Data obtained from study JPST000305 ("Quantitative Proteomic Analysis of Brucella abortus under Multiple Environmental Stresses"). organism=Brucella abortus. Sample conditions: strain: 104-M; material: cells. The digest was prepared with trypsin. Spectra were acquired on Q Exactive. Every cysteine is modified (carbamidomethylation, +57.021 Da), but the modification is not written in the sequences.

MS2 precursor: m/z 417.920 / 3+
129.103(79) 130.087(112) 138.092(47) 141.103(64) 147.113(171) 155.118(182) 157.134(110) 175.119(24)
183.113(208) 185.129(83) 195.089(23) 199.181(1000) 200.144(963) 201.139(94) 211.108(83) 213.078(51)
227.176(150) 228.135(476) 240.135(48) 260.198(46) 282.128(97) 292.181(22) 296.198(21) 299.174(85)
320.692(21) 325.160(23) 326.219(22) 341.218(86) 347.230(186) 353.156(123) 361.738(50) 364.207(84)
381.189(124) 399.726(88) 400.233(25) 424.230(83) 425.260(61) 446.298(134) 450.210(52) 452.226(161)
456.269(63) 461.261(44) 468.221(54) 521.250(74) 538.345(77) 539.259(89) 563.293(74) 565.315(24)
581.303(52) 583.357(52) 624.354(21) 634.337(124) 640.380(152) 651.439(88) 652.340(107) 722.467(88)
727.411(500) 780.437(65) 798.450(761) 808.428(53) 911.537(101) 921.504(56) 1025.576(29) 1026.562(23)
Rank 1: LINLASGHVSIK [secure]
Molecular formula: C56H98N16O16; Intensity explained: 59%; Backbone bonds with an ion: 10 of 11; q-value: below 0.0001; Protein match: 3-oxoacyl-[acyl-carrier-protein] synthase 2 (fabF, Q57EQ6); Organism: Brucella abortus; Residues whose order the peaks leave open: none
Explained peaks:
a2 199.181
y8 798.450
y7 727.411
internal-IN 228.135
y3 347.230
y1 147.113
y6 640.380
b2 227.176
y4 446.298
internal-SGHV 381.189
internal-ASGH 353.156
y1-NH3 130.087
internal-LA-CO 157.134
y9 911.537
y8++ 399.726
b3 341.218
internal-NLA 299.174
y7++ 364.207
internal-LA 185.129
y1-H2O 129.103
y8-H2O 780.437
y9++ 456.269
y5 583.357
y2 260.198
y10 1025.576
internal-GH 195.089
y5++ 292.181
y6++ 320.692